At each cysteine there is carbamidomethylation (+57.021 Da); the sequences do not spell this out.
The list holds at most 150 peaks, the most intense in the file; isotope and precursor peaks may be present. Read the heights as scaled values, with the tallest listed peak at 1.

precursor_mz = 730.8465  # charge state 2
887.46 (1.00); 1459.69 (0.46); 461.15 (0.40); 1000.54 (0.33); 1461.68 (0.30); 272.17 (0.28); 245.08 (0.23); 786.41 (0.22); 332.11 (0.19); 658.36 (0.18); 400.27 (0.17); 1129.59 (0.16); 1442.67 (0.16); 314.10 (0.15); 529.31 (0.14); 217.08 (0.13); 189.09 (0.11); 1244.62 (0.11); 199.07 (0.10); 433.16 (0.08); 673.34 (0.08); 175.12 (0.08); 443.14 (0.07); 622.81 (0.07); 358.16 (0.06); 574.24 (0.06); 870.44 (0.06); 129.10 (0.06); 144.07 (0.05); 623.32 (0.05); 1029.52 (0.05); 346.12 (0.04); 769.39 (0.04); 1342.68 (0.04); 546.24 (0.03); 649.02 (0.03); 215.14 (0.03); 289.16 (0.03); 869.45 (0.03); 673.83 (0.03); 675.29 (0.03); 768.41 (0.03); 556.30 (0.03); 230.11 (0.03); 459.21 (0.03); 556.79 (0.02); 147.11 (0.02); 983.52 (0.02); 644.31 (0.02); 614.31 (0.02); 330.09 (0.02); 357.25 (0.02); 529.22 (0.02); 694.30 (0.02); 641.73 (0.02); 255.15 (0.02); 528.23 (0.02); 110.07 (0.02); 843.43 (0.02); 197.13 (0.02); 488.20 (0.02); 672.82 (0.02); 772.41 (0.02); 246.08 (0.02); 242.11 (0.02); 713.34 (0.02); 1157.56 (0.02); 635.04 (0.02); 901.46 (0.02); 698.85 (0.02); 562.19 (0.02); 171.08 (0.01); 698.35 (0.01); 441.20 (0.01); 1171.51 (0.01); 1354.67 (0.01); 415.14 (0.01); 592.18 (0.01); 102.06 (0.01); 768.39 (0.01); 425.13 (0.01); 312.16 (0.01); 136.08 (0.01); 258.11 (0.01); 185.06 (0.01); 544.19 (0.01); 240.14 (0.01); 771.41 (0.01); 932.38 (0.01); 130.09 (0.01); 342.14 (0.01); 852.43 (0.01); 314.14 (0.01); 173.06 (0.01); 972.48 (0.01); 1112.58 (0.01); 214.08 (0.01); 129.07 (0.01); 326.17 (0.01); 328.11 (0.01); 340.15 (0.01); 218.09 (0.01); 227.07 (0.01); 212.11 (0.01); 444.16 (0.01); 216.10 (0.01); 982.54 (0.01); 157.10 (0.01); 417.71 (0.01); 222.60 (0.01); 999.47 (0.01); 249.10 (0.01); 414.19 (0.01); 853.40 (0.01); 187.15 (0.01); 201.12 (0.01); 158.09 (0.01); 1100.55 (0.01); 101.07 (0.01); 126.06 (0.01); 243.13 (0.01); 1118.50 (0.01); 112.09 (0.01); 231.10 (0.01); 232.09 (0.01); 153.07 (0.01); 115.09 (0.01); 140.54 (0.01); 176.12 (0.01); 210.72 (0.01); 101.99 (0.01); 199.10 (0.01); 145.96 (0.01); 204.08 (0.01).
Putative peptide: DTDEITQEEKPR - 0.99
Mods: none
Elemental formula: C59H97N17O26
Calculated mass: 1459.6791 Da
Intensity explained: 70%
Bonds covered: 11 of 11
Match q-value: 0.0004
Protein: RRM domain-containing protein (SMACR_00702, A0A8S8ZWS9)
Residues: 93-104
Protein's organism: Sordaria macrospora
Measured neutral mass: 1459.678 Da
Annotation: y1 (175.12); y2 (272.17); y3 (400.27); y4 (529.31); y5 (658.36); y6 (786.41); y7 (887.46); y8 (1000.54); y9 (1129.59); y10 (1244.62); y10++ (622.81); y11++ (673.34); b2 (217.08); b3 (332.11); b4 (461.15); b5 (574.24); b6 (675.29); b8 (932.38); y1-NH3 (158.09); y2-NH3 (255.15); y6-H2O (768.41); y6-NH3 (769.39); y7-H2O (869.45); y7-NH3 (870.44); y8-NH3 (983.52); b2-H2O (199.07); b3-H2O (314.10); b4-H2O (443.14); b10-H2O (1171.51); a2 (189.09); a4 (433.16); a5 (546.24); internal-IT-CO (187.15); internal-IT-H2O (197.13); internal-TQ-H2O (212.11); internal-IT (215.14); internal-DE-H2O (227.07); internal-TQ (230.11); internal-EI (243.13); internal-DE (245.08); internal-QE (258.11); internal-TDE-H2O (328.11); internal-TDE (346.12); internal-TDEI (459.21); internal-TQEE (488.20); imm. Q (101.07); imm. E (102.06); imm. R-NH3 (112.09); y1 iso1 (176.12); b2 iso1 (218.09); internal-DE iso1 (246.08)

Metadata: The sample originates from Sordaria macrospora. The sample: material: mycelium; medium: Sordaria Westergaard's medium with 50 nM biotin and 40 mg/L arginine; time: 4 days growth; treatment: biotin boost 10 µM, 30 min; extract: biotin affinity purification (Strep-Tactin). Proteolytic enzyme: trypsin. What were the spectra measured on? Q Exactive HF. Processing: isotope clusters collapsed and converted to charge 1; other peaks left as measured.